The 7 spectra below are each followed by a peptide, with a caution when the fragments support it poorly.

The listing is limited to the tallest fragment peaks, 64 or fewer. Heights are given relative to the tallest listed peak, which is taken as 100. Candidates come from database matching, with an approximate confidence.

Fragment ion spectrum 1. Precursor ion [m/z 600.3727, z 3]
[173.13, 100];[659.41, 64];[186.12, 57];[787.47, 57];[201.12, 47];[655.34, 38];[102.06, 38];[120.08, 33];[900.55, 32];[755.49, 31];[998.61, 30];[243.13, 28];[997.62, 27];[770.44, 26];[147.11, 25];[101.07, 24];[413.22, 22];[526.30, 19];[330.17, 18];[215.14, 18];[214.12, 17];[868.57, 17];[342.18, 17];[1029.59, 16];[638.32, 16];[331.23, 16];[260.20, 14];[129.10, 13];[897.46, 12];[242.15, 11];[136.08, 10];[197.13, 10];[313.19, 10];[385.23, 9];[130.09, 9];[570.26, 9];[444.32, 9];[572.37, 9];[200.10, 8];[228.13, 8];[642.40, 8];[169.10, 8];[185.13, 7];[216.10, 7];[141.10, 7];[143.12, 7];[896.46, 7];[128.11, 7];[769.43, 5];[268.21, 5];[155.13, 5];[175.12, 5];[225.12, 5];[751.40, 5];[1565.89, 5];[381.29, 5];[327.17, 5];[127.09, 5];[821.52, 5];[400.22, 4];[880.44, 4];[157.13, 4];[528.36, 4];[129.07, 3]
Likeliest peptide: EK(+8)VAR(+10)SLELLNFLLK(+8)
Estimated probability: 75%
Runners-up: another sequence or form (confidence 25%)
Fragment annotation:
[173.13, 100] = n/a;[659.41, 64] = n/a;[186.12, 57] = n/a;[787.47, 57] = n/a;[201.12, 47] = n/a;[655.34, 38] = n/a;[102.06, 38] = a1;[120.08, 33] = immonium F;[900.55, 32] = n/a;[755.49, 31] = y6;[998.61, 30] = n/a;[243.13, 28] = n/a;[997.62, 27] = y8;[770.44, 26] = n/a;[147.11, 25] = n/a;[101.07, 24] = n/a;[413.22, 22] = n/a;[526.30, 19] = n/a;[330.17, 18] = n/a;[215.14, 18] = n/a;[214.12, 17] = n/a;[868.57, 17] = y7;[342.18, 17] = n/a;[1029.59, 16] = n/a;[638.32, 16] = n/a;[331.23, 16] = n/a;[260.20, 14] = n/a;[129.10, 13] = n/a;[897.46, 12] = n/a;[242.15, 11] = n/a;[136.08, 10] = n/a;[197.13, 10] = n/a;[313.19, 10] = n/a;[385.23, 9] = n/a;[130.09, 9] = n/a;[570.26, 9] = n/a;[444.32, 9] = n/a;[572.37, 9] = n/a;[200.10, 8] = n/a;[228.13, 8] = n/a;[642.40, 8] = y5;[169.10, 8] = n/a;[185.13, 7] = n/a;[216.10, 7] = n/a;[141.10, 7] = n/a;[143.12, 7] = n/a;[896.46, 7] = n/a;[128.11, 7] = n/a;[769.43, 5] = n/a;[268.21, 5] = y2;[155.13, 5] = y1;[175.12, 5] = n/a;[225.12, 5] = n/a;[751.40, 5] = n/a;[1565.89, 5] = n/a;[381.29, 5] = y3;[327.17, 5] = n/a;[127.09, 5] = n/a;[821.52, 5] = n/a;[400.22, 4] = n/a;[880.44, 4] = n/a;[157.13, 4] = n/a;[528.36, 4] = y4;[129.07, 3] = n/a

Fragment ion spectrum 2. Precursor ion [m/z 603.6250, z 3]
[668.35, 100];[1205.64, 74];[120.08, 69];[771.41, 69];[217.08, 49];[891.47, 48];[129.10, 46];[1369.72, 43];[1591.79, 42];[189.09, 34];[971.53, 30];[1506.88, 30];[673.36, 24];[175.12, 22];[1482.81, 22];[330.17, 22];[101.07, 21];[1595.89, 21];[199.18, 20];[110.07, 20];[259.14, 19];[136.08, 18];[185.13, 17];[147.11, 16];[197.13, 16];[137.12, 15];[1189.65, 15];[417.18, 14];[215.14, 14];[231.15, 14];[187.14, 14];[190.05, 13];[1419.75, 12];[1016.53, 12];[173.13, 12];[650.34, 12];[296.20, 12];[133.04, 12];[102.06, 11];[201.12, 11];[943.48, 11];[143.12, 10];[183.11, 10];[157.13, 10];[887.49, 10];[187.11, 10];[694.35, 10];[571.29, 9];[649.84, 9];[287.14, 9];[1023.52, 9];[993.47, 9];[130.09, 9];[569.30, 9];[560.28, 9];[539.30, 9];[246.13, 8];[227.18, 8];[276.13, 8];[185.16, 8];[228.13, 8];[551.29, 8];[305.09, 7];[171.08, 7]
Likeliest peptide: none found

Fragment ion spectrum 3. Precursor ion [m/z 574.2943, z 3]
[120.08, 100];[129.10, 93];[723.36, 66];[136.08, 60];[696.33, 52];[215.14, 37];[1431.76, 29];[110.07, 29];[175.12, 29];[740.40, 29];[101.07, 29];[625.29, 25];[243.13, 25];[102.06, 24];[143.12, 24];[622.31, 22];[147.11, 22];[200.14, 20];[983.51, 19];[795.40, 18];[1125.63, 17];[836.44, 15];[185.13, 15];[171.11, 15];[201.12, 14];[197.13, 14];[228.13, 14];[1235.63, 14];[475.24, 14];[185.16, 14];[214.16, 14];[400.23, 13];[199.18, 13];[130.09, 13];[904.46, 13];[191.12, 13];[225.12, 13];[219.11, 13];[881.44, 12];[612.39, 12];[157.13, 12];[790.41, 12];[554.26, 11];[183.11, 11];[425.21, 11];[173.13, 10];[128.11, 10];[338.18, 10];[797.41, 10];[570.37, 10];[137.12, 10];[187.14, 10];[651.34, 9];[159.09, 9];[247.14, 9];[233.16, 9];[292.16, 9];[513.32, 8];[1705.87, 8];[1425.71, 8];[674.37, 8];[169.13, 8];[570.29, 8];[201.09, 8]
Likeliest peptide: ELAQQVQQVAAEYSR selected as M+1
Estimated probability: 99%
PTMs: none
Calculated monoisotopic mass: 1718.8588 Da
Order not shown by the fragments: E1-L2, A3-Q5, V6-Q7, Y13-S14
Fragment annotation:
[120.08, 100] = n/a;[129.10, 93] = n/a;[723.36, 66] = n/a;[136.08, 60] = immonium Y;[696.33, 52] = y6;[215.14, 37] = a2;[1431.76, 29] = n/a;[110.07, 29] = n/a;[175.12, 29] = y1;[740.40, 29] = n/a;[101.07, 29] = immonium Q;[625.29, 25] = y5;[243.13, 25] = b2;[102.06, 24] = a1;[143.12, 24] = n/a;[622.31, 22] = n/a;[147.11, 22] = n/a;[200.14, 20] = n/a;[983.51, 19] = n/a;[795.40, 18] = y7;[1125.63, 17] = n/a;[836.44, 15] = n/a;[185.13, 15] = n/a;[171.11, 15] = n/a;[201.12, 14] = n/a;[197.13, 14] = n/a;[228.13, 14] = n/a;[1235.63, 14] = n/a;[475.24, 14] = n/a;[185.16, 14] = n/a;[214.16, 14] = n/a;[400.23, 13] = n/a;[199.18, 13] = n/a;[130.09, 13] = n/a;[904.46, 13] = n/a;[191.12, 13] = n/a;[225.12, 13] = b2-H2O;[219.11, 13] = n/a;[881.44, 12] = n/a;[612.39, 12] = n/a;[157.13, 12] = n/a;[790.41, 12] = n/a;[554.26, 11] = y4;[183.11, 11] = n/a;[425.21, 11] = y3;[173.13, 10] = n/a;[128.11, 10] = n/a;[338.18, 10] = n/a;[797.41, 10] = b7;[570.37, 10] = n/a;[137.12, 10] = n/a;[187.14, 10] = n/a;[651.34, 9] = b6-H2O;[159.09, 9] = n/a;[247.14, 9] = n/a;[233.16, 9] = n/a;[292.16, 9] = n/a;[513.32, 8] = n/a;[1705.87, 8] = n/a;[1425.71, 8] = n/a;[674.37, 8] = n/a;[169.13, 8] = n/a;[570.29, 8] = b5;[201.09, 8] = n/a

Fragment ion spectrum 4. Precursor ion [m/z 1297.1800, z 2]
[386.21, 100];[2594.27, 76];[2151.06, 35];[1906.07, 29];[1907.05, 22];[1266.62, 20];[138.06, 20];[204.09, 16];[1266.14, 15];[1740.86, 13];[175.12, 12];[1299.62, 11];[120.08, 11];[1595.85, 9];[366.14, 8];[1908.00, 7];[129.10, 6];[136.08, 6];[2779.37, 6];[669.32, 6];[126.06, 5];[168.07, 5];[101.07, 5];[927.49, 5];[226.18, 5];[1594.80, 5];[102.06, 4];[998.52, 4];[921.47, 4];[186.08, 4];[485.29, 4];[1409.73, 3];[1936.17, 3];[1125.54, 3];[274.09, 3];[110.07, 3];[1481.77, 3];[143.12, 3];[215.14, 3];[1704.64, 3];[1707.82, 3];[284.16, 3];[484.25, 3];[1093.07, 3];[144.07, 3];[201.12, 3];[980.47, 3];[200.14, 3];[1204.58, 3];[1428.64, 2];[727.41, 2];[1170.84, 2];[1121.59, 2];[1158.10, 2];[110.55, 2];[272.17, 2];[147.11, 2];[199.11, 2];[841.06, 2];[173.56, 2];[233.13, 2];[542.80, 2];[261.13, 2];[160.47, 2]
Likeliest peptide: TATGDIQPTLN(deam)AIANLAAEELVPGGR
Estimated probability: 40%
Runners-up: TATGDIQPTLNAIAN(deam)LAAEELVPGGR (confidence 30%); another sequence or form (confidence 30%)
The doubt is over which residue is modified.
Fragment annotation (first sequence):
[386.21, 100] = y4;[2594.27, 76] = n/a;[2151.06, 35] = n/a;[1906.07, 29] = n/a;[1907.05, 22] = y19;[1266.62, 20] = n/a;[138.06, 20] = n/a;[204.09, 16] = n/a;[1266.14, 15] = n/a;[1740.86, 13] = n/a;[175.12, 12] = y1;[1299.62, 11] = n/a;[120.08, 11] = n/a;[1595.85, 9] = b16;[366.14, 8] = n/a;[1908.00, 7] = n/a;[129.10, 6] = n/a;[136.08, 6] = n/a;[2779.37, 6] = n/a;[669.32, 6] = b7-H2O;[126.06, 5] = n/a;[168.07, 5] = n/a;[101.07, 5] = immonium Q;[927.49, 5] = y9;[226.18, 5] = n/a;[1594.80, 5] = n/a;[102.06, 4] = immonium E;[998.52, 4] = b10;[921.47, 4] = n/a;[186.08, 4] = n/a;[485.29, 4] = y5;[1409.73, 3] = n/a;[1936.17, 3] = n/a;[1125.54, 3] = n/a;[274.09, 3] = n/a;[110.07, 3] = n/a;[1481.77, 3] = n/a;[143.12, 3] = n/a;[215.14, 3] = n/a;[1704.64, 3] = n/a;[1707.82, 3] = n/a;[284.16, 3] = n/a;[484.25, 3] = n/a;[1093.07, 3] = n/a;[144.07, 3] = n/a;[201.12, 3] = n/a;[980.47, 3] = n/a;[200.14, 3] = n/a;[1204.58, 3] = n/a;[1428.64, 2] = n/a;[727.41, 2] = y7;[1170.84, 2] = n/a;[1121.59, 2] = n/a;[1158.10, 2] = n/a;[110.55, 2] = n/a;[272.17, 2] = n/a;[147.11, 2] = n/a;[199.11, 2] = n/a;[841.06, 2] = n/a;[173.56, 2] = n/a;[233.13, 2] = n/a;[542.80, 2] = n/a;[261.13, 2] = n/a;[160.47, 2] = n/a

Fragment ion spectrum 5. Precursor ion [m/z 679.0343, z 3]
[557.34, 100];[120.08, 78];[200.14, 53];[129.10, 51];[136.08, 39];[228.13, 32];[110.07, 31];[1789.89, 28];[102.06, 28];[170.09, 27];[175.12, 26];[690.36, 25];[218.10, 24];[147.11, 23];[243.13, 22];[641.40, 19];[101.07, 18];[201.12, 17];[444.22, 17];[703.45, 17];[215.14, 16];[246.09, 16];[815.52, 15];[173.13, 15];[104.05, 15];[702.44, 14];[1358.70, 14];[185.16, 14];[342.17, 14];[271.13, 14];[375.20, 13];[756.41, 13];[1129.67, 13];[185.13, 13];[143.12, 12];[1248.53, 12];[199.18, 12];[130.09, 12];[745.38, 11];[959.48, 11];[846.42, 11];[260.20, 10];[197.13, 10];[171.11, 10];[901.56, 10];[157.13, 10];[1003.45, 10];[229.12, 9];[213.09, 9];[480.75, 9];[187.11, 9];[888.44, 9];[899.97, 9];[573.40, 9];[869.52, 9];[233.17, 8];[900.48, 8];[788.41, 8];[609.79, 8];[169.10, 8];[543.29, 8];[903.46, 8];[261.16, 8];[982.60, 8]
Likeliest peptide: KKEFPDVDEEIESILLK selected as M+3
Estimated probability: 99%
PTMs: none
Calculated monoisotopic mass: 2031.0776 Da
Order not shown by the fragments: E3-D6, V7-D8, S13-L15
Fragment annotation:
[557.34, 100] = n/a;[120.08, 78] = immonium F;[200.14, 53] = n/a;[129.10, 51] = b2^2+;[136.08, 39] = n/a;[228.13, 32] = n/a;[110.07, 31] = n/a;[1789.89, 28] = n/a;[102.06, 28] = immonium E;[170.09, 27] = n/a;[175.12, 26] = n/a;[690.36, 25] = n/a;[218.10, 24] = n/a;[147.11, 23] = y1;[243.13, 22] = n/a;[641.40, 19] = n/a;[101.07, 18] = n/a;[201.12, 17] = n/a;[444.22, 17] = n/a;[703.45, 17] = y6 M+1;[215.14, 16] = n/a;[246.09, 16] = n/a;[815.52, 15] = y7;[173.13, 15] = n/a;[104.05, 15] = n/a;[702.44, 14] = y6;[1358.70, 14] = n/a;[185.16, 14] = n/a;[342.17, 14] = n/a;[271.13, 14] = n/a;[375.20, 13] = n/a;[756.41, 13] = n/a;[1129.67, 13] = n/a;[185.13, 13] = n/a;[143.12, 12] = n/a;[1248.53, 12] = n/a;[199.18, 12] = n/a;[130.09, 12] = y1-NH3;[745.38, 11] = b6;[959.48, 11] = b8;[846.42, 11] = n/a;[260.20, 10] = y2;[197.13, 10] = n/a;[171.11, 10] = n/a;[901.56, 10] = n/a;[157.13, 10] = n/a;[1003.45, 10] = n/a;[229.12, 9] = n/a;[213.09, 9] = n/a;[480.75, 9] = n/a;[187.11, 9] = n/a;[888.44, 9] = y15^2+;[899.97, 9] = n/a;[573.40, 9] = y5;[869.52, 9] = n/a;[233.17, 8] = n/a;[900.48, 8] = n/a;[788.41, 8] = n/a;[609.79, 8] = n/a;[169.10, 8] = n/a;[543.29, 8] = n/a;[903.46, 8] = n/a;[261.16, 8] = n/a;[982.60, 8] = n/a

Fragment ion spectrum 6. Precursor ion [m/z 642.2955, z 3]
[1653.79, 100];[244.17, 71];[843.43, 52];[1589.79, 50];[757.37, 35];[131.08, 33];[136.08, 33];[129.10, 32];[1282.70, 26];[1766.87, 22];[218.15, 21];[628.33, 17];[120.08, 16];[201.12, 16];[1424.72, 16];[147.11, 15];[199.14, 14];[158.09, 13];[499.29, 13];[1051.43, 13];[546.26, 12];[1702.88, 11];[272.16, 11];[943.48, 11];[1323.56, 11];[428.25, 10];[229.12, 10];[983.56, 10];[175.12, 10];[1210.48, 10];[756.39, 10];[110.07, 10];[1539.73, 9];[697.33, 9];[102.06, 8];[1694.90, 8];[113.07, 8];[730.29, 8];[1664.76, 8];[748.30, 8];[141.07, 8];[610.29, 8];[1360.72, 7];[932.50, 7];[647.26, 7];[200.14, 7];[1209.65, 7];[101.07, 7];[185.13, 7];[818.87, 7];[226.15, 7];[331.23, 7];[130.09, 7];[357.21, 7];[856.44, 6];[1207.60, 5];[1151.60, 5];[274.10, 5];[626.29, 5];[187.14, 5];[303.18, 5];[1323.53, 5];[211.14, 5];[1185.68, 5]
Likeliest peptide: SHC(cam)YVTYASVEEAAATR(+10)
Estimated probability: 99%
PTMs: carbamidomethylation on C3 and a heavy SILAC label on R17
Calculated monoisotopic mass: 1923.8660 Da
Precursor mass error: -0.7 ppm
Order not shown by the fragments: S1-V5, Y7-A8, A15-T16
Fragment annotation:
[1653.79, 100] = n/a;[244.17, 71] = n/a;[843.43, 52] = n/a;[1589.79, 50] = n/a;[757.37, 35] = y7;[131.08, 33] = n/a;[136.08, 33] = immonium Y;[129.10, 32] = n/a;[1282.70, 26] = n/a;[1766.87, 22] = n/a;[218.15, 21] = n/a;[628.33, 17] = y6;[120.08, 16] = n/a;[201.12, 16] = n/a;[1424.72, 16] = n/a;[147.11, 15] = n/a;[199.14, 14] = n/a;[158.09, 13] = n/a;[499.29, 13] = y5;[1051.43, 13] = b9-H2O;[546.26, 12] = n/a;[1702.88, 11] = n/a;[272.16, 11] = n/a;[943.48, 11] = y9;[1323.56, 11] = n/a;[428.25, 10] = y4;[229.12, 10] = n/a;[983.56, 10] = n/a;[175.12, 10] = n/a;[1210.48, 10] = n/a;[756.39, 10] = n/a;[110.07, 10] = immonium H;[1539.73, 9] = n/a;[697.33, 9] = n/a;[102.06, 8] = immonium E;[1694.90, 8] = n/a;[113.07, 8] = n/a;[730.29, 8] = b6-H2O;[1664.76, 8] = n/a;[748.30, 8] = b6;[141.07, 8] = n/a;[610.29, 8] = n/a;[1360.72, 7] = n/a;[932.50, 7] = n/a;[647.26, 7] = b5;[200.14, 7] = n/a;[1209.65, 7] = n/a;[101.07, 7] = n/a;[185.13, 7] = y1;[818.87, 7] = n/a;[226.15, 7] = n/a;[331.23, 7] = n/a;[130.09, 7] = n/a;[357.21, 7] = y3;[856.44, 6] = y8;[1207.60, 5] = n/a;[1151.60, 5] = n/a;[274.10, 5] = n/a;[626.29, 5] = n/a;[187.14, 5] = n/a;[303.18, 5] = n/a;[1323.53, 5] = n/a;[211.14, 5] = n/a;[1185.68, 5] = n/a

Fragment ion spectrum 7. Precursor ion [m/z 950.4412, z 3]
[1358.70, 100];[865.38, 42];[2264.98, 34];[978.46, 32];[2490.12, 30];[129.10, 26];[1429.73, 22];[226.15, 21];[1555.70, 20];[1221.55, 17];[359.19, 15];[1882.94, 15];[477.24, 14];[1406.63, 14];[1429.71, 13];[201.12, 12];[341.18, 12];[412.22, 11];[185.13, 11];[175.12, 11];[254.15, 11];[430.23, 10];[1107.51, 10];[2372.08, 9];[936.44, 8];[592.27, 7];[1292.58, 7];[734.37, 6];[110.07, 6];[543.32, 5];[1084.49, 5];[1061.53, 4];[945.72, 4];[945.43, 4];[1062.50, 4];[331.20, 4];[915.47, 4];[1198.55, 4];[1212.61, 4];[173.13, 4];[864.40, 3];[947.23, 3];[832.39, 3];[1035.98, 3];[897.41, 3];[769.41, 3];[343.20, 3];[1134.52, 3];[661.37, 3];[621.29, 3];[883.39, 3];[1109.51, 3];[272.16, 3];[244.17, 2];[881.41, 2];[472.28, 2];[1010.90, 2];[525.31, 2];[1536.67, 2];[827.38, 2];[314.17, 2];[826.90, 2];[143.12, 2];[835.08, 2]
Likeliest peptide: LSASPKPEMEDKENANELSWDQSSR selected as M+1
Estimated probability: 99%
PTMs: none
Calculated monoisotopic mass: 2847.2981 Da
Order not shown by the fragments: L1-S2, P5-K6, P7-D11, K12-E13, Q22-S24
Fragment annotation:
[1358.70, 100] = n/a;[865.38, 42] = y7;[2264.98, 34] = y19;[978.46, 32] = y8;[2490.12, 30] = y21;[129.10, 26] = n/a;[1429.73, 22] = n/a;[226.15, 21] = int PK;[1555.70, 20] = n/a;[1221.55, 17] = y10;[359.19, 15] = b4;[1882.94, 15] = n/a;[477.24, 14] = y4;[1406.63, 14] = y12;[1429.71, 13] = n/a;[201.12, 12] = b2;[341.18, 12] = b4-H2O;[412.22, 11] = n/a;[185.13, 11] = n/a;[175.12, 11] = y1;[254.15, 11] = b3-H2O;[430.23, 10] = n/a;[1107.51, 10] = y9;[2372.08, 9] = b21;[936.44, 8] = n/a;[592.27, 7] = y5;[1292.58, 7] = y11;[734.37, 6] = n/a;[110.07, 6] = n/a;[543.32, 5] = n/a;[1084.49, 5] = n/a;[1061.53, 4] = n/a;[945.72, 4] = n/a;[945.43, 4] = y16-H2O^2+;[1062.50, 4] = n/a;[331.20, 4] = a4;[915.47, 4] = n/a;[1198.55, 4] = n/a;[1212.61, 4] = n/a;[173.13, 4] = a2;[864.40, 3] = n/a;[947.23, 3] = n/a;[832.39, 3] = y14^2+;[1035.98, 3] = b19^2+;[897.41, 3] = n/a;[769.41, 3] = n/a;[343.20, 3] = n/a;[1134.52, 3] = n/a;[661.37, 3] = n/a;[621.29, 3] = n/a;[883.39, 3] = n/a;[1109.51, 3] = n/a;[272.16, 3] = b3;[244.17, 2] = a3;[881.41, 2] = n/a;[472.28, 2] = n/a;[1010.90, 2] = n/a;[525.31, 2] = n/a;[1536.67, 2] = n/a;[827.38, 2] = n/a;[314.17, 2] = n/a;[826.90, 2] = n/a;[143.12, 2] = n/a;[835.08, 2] = n/a

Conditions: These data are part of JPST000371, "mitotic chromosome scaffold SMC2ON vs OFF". Species: Gallus gallus. The study compares the protein composition of mitotic chromosome scaffolds from chicken cells with the condensin subunit SMC2 switched on or off. It uses SILAC labelling so that both conditions are mixed and quantified within the same runs. The peptides come from proteins digested with trypsin. Instrument used: LTQ Orbitrap Velos.